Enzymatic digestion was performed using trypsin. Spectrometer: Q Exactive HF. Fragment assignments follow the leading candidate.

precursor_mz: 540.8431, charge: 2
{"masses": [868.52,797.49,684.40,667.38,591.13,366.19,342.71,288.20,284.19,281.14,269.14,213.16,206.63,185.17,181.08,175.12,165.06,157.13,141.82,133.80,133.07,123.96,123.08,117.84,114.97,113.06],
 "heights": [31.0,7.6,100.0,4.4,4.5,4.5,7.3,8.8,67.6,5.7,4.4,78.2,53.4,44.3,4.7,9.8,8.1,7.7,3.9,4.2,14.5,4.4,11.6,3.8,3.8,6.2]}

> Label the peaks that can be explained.
175.12: y1
185.17: a2
213.16: b2
284.19: b3
288.20: y2
342.71: y6^2
667.38: y6-NH3
684.40: y6
797.49: y7
868.52: y8

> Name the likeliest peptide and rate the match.
VLAIPIGELR, near certain

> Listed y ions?
y1, y2, y6, y7 and y8.

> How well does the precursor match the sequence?
Against the calculated m/z of 540.8424, the error is +1.3 ppm.